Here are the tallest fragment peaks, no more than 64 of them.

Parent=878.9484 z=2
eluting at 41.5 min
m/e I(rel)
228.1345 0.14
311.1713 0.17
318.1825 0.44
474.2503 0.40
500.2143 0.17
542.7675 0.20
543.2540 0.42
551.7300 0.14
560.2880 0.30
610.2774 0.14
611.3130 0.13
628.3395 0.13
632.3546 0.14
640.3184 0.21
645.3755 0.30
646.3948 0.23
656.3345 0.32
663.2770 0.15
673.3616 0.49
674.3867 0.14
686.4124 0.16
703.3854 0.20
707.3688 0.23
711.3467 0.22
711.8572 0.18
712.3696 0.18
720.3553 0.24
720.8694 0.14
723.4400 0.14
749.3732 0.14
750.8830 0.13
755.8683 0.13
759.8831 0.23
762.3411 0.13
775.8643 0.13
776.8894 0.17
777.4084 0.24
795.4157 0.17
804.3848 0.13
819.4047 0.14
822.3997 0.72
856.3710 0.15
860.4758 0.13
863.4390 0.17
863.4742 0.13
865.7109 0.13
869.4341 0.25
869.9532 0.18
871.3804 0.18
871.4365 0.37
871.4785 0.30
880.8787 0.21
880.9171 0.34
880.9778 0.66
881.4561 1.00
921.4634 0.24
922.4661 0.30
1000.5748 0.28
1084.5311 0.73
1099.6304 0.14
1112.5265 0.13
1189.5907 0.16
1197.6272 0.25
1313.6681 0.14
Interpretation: GFLQNIYVDEGQFVK
Reliability: 99%
Could also be: none found
Elemental formula: C82H121N19O24 | Theoretical neutral mass: 1755.8832 Da | Precursor error: -0.5 ppm | Matched intensity: 38% | Neutral mass: 1755.882 Da
Peaks accounted for: 707.3688 y6, 822.3997 y7, 921.4634 y8, 1084.5311 y9, 542.7675 y9++, 1197.6272 y10, 656.3345 y11++, 720.3553 y12++, 776.8894 y13++, 318.1825 b3, 560.2880 b5, 673.3616 b6, 804.3848 y7-H2O, 711.3467 y12-H2O++, 711.8572 y12-NH3++, 543.2540 b5-NH3, 819.4047 b7-NH3, 645.3755 a6, 869.9532 prec-H2O++

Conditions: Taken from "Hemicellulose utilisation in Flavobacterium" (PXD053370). Material from Flavobacterium sp. F52 was analysed. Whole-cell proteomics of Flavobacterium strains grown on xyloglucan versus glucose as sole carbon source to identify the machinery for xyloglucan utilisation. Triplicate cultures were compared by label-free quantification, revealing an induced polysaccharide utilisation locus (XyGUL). Cultures harvested at mid-late growth, lysed by boiling in LDS buffer, single SDS-PAGE gel band excised, reduced/alkylated, trypsin digested; nanoLC-ESI-MS/MS on Orbitrap Fusion, 60 min gradient, 25 cm column; MaxQuant LFQ. Conditions of this sample: material: whole cells; medium: minimal A medium with glucose. Digestion was done with trypsin. The spectra were recorded on Orbitrap Fusion.